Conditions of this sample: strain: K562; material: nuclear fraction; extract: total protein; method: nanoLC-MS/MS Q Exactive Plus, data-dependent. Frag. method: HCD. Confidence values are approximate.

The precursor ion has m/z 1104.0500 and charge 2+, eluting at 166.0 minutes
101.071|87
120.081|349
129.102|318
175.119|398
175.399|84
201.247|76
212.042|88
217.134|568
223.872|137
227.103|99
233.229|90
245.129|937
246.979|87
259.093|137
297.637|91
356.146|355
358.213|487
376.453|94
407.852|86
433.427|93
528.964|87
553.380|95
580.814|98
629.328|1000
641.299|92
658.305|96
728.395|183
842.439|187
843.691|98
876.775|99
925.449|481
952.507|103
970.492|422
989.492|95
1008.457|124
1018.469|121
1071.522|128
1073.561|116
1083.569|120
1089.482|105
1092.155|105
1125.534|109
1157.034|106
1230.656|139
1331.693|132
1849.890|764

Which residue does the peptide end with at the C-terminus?
The residue is arginine (R).

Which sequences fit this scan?
- FPIPEEYTFIQNVPLEDR, 99%

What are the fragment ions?
175.12 (y1) | 629.33 (y5) | 728.40 (y6) | 842.44 (y7) | 970.49 (y8) | 1083.57 (y9) | 1230.66 (y10) | 1331.69 (y11) | 1849.89 (y15) | 925.45 (y15^2) | 245.13 (b2) | 358.21 (b3) | 217.13 (a2) | 227.10 (internal-PE) | 259.09 (internal-EE) | 356.15 (internal-PEE) | 101.07 (Q immonium) | 120.08 (F immonium)

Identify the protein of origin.
Heterogeneous nuclear ribonucleoprotein U (HNRNPU, Q00839), residues 467 to 484.

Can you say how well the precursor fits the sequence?
Against the calculated m/z of 1104.0546, the error is -4.2 ppm.

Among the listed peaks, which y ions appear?
y1, y5, y6, y7, y8, y9, y10, y11 and y15.